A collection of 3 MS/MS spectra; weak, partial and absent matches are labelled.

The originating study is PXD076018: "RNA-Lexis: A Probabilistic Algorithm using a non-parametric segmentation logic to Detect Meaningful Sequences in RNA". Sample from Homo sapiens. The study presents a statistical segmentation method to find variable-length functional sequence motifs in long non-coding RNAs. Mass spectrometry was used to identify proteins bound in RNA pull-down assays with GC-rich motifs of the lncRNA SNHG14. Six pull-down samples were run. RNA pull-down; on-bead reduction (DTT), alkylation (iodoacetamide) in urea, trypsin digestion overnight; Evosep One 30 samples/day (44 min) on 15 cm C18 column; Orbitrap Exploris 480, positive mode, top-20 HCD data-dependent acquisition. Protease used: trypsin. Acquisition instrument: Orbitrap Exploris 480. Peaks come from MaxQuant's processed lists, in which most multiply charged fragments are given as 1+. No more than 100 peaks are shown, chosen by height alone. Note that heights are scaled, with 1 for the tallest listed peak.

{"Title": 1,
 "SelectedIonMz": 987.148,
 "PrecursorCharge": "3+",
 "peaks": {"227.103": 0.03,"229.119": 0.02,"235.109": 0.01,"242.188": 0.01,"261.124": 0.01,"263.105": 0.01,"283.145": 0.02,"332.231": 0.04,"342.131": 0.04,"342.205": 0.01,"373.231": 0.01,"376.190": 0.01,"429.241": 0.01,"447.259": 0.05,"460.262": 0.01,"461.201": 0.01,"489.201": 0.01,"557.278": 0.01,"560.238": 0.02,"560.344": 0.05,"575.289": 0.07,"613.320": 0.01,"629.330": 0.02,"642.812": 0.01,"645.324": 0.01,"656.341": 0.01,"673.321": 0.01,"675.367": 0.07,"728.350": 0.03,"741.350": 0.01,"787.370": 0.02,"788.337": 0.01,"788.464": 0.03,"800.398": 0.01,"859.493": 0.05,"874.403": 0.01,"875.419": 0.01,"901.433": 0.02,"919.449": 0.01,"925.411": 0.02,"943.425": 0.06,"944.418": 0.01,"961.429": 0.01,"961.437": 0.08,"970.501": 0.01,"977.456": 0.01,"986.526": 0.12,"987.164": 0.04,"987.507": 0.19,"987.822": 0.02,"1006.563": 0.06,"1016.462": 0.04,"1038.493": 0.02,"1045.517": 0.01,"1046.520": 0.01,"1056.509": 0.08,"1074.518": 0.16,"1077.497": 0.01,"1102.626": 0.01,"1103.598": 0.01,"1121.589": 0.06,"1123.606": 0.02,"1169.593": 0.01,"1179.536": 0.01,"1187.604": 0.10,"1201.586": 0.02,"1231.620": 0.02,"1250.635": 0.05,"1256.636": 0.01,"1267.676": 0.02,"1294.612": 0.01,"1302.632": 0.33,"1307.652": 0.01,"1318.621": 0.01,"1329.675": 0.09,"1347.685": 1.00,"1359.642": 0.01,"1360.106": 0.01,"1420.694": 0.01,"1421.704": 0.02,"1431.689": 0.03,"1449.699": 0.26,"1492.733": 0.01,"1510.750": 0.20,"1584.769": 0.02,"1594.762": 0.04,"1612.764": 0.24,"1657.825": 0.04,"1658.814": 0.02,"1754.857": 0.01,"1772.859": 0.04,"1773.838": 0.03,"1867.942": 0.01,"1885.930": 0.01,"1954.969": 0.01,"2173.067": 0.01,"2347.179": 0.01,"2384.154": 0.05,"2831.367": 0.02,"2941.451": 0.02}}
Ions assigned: {"332.231": "y3", "447.259": "y4", "560.344": "y5", "675.367": "y6", "788.464": "y7", "859.493": "y8", "1006.563": "y9", "1121.589": "y10", "1250.635": "y11", "1347.685": "y12", "1510.750": "y13", "1657.825": "y14", "1772.859": "y15", "1885.930": "y16", "2173.067": "y19", "1359.642": "y24^2+", "2831.367": "y25", "242.188": "b2", "373.231": "b3", "460.262": "b4", "575.289": "b5", "787.370": "b7", "874.403": "b8", "961.437": "b9", "1074.518": "b10", "1187.604": "b11", "1302.632": "b12", "1449.699": "b13", "1612.764": "b14", "977.456": "b17^2+", "1329.675": "y12-H2O", "1492.733": "y13-H2O", "557.278": "b5-H2O", "943.425": "b9-H2O", "1056.509": "b10-H2O", "1169.593": "b11-H2O", "642.812": "b12-H2O^2+", "1431.689": "b13-H2O", "1594.762": "b14-H2O", "1077.497": "b19-H2O^2+", "1046.520": "a10", "1421.704": "a13", "1584.769": "a14", "227.103": "PE internal", "229.119": "ID internal", "235.109": "DF-CO internal", "261.124": "YP internal", "263.105": "DF internal", "342.131": "PED internal", "342.205": "IID internal", "376.190": "IDF internal", "489.201": "PEDF internal", "560.238": "PEDFA internal", "613.320": "PDSSII internal", "673.321": "PEDFAI internal", "1658.814": "y14 isotope"}
Likeliest peptide: KLMSDPDSSIIDFYPEDFAIDLN(deam)GKK (70%) / another sequence or form (30%)

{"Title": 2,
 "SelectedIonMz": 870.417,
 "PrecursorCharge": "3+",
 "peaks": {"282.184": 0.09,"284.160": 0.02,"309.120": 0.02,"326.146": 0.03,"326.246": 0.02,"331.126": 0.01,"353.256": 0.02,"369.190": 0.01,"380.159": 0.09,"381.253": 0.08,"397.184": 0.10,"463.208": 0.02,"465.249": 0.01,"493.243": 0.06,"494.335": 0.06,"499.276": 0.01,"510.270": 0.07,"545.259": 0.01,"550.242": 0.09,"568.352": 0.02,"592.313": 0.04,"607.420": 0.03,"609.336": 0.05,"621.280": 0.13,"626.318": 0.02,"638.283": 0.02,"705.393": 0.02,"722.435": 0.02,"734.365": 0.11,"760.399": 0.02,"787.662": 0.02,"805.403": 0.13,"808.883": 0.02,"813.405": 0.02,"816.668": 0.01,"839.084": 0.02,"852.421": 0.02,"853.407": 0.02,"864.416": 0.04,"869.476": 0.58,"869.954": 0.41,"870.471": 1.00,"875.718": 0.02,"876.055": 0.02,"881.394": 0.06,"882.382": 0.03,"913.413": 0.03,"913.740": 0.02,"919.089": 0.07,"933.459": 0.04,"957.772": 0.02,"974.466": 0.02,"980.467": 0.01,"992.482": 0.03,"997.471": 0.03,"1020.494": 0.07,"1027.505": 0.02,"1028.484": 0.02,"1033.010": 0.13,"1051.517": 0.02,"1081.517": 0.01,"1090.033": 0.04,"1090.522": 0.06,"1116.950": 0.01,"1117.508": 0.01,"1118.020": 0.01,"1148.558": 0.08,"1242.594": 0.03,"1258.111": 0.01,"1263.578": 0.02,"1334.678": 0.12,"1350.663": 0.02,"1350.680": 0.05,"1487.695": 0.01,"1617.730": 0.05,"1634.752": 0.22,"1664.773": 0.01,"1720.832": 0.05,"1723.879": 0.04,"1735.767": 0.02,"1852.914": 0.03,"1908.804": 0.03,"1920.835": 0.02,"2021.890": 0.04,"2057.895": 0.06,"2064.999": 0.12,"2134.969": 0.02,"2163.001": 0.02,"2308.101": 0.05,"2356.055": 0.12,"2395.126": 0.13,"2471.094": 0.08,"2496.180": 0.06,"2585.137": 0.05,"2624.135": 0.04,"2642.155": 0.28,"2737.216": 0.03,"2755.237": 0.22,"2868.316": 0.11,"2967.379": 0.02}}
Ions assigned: {"1334.678": "y12", "760.399": "y13^2+", "1723.879": "y15", "1852.914": "y16", "2064.999": "y18", "1033.010": "y18^2+", "1090.033": "y19^2+", "2308.101": "y20", "2395.126": "y21", "2496.180": "y22", "545.259": "b5", "1081.517": "y19-NH3^2+", "284.160": "b3-H2O", "864.416": "p-H2O^3+"}
Likeliest peptide: ITSENPDEGFK(cam)PSSGTVQELNFR (40%) / another sequence or form (60%)

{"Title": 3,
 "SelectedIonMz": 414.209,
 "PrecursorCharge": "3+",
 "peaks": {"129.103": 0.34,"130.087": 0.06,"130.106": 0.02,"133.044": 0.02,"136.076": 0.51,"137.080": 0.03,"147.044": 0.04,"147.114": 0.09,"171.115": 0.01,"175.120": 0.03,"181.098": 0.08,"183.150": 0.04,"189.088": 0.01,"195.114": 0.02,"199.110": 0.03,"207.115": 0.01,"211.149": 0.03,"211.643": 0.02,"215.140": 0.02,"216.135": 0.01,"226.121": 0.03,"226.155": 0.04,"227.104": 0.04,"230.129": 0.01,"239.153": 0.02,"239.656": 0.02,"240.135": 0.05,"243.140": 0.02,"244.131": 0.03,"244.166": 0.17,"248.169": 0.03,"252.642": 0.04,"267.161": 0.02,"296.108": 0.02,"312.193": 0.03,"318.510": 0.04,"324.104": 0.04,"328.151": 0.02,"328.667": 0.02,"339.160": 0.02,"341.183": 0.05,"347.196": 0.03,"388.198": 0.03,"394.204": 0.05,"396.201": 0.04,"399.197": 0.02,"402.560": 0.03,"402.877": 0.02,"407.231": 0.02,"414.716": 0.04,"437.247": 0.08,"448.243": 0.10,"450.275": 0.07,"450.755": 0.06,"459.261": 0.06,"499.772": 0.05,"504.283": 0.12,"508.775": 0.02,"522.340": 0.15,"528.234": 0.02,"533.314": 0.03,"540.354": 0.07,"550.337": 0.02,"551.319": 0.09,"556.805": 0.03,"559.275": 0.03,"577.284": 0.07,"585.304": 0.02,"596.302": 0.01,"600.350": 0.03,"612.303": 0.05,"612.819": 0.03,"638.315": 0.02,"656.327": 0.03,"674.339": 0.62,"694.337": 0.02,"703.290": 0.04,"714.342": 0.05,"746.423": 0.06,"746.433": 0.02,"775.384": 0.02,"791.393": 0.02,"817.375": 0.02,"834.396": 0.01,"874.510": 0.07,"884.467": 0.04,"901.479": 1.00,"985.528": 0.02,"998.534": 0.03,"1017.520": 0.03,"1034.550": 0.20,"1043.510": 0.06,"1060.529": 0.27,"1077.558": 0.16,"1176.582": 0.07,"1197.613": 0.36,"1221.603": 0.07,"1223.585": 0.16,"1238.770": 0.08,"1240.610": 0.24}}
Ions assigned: {"147.114": "y1", "244.166": "y2", "407.231": "y3", "504.283": "y4", "252.642": "y4^2+", "746.423": "y6", "459.261": "y7^2+", "1077.558": "y8", "324.104": "b2", "834.396": "b6", "129.103": "y1-H2O", "130.087": "y1-NH3", "226.155": "y2-H2O", "244.131": "y4-NH3^2+", "450.755": "y7-NH3^2+", "1060.529": "y8-NH3", "817.375": "b6-NH3", "296.108": "a2", "133.044": "Imm-C(cam)", "136.076": "Imm-Y", "130.106": "y1-H2O isotope", "137.080": "Imm-Y isotope"}
Likeliest peptide: YC(cam)K(carb)NKPYPK (80%) / YC(cam)KNK(carb)PYPK (5%) / another sequence or form (15%)
Positional isomers that this scan does not fully resolve.